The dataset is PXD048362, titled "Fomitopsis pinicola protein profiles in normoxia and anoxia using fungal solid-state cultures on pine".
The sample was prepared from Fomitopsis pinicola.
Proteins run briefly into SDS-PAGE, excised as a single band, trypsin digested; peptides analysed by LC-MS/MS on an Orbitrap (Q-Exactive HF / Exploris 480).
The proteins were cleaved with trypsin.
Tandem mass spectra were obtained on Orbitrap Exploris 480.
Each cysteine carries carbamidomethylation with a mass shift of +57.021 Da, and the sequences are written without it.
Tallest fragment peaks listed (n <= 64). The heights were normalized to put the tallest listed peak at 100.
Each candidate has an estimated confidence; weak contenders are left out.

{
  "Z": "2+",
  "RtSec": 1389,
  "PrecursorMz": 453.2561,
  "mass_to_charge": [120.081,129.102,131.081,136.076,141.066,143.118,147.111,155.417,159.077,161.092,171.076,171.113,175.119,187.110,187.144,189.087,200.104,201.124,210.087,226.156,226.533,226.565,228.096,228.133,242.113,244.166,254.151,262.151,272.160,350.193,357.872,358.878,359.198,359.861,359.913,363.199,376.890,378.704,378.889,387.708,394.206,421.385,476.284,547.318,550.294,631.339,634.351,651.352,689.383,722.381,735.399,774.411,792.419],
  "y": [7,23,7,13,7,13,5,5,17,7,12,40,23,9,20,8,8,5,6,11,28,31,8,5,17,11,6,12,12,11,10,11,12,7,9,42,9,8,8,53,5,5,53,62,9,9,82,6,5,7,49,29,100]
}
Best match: LGTSALTSR
Est. probability: 99%
Formula: C37H68N12O14 | Precursor mass error: -0.2 ppm | Matched intensity: 66% | Bonds covered: 8 of 8 | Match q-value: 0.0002
Peak identities:
- y8, 792.419
- y6, 634.351
- y5, 547.318
- y8-H2O++, 387.708
- y4, 476.284
- y7, 735.399
- y3, 363.199
- b2, 171.113
- y8-H2O, 774.411
- y1, 175.119
- int. GT, 159.077
- a2, 143.118
- int. TS-H2O, 171.076
- b3, 272.160
- y2, 262.151
- a3, 244.166
- int. TS, 189.087
- int. GT-CO, 131.081
- int. TS-CO, 161.092
- int. GT-H2O, 141.066
- b3-H2O, 254.151